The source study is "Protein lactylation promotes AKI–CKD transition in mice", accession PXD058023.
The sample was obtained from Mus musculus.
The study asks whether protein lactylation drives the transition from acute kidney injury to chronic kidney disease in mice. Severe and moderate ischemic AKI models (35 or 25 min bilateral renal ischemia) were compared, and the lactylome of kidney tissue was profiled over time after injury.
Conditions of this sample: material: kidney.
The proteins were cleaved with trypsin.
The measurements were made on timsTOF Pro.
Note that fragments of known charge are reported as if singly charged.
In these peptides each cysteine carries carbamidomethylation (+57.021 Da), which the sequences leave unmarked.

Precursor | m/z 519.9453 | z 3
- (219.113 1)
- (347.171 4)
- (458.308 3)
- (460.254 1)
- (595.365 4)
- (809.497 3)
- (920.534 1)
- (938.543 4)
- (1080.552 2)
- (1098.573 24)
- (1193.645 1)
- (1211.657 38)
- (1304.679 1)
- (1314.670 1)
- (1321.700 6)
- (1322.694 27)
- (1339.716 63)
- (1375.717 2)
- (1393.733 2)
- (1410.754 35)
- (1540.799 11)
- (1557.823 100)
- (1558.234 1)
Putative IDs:
  FAQLCEK[hydroxyisobutyryl]HGILR (confidence 0.90)
Intensity explained: 94% | Cleavages seen: 8 of 11 | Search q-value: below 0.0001 | Neutral mass: 1556.814 Da
Peak assignments: 219.113 b2 | 347.171 b3 | 458.308 y4 | 460.254 b4 | 595.365 y5 | 809.497 y6 | 920.534 y7-H2O | 938.543 y7 | 1098.573 y8 | 1193.645 y9-H2O | 1211.657 y9 | 1321.700 y10-H2O | 1322.694 y10-NH3 | 1339.716 y10 | 1393.733 y11-NH3 | 1410.754 y11 | 1557.823 precursor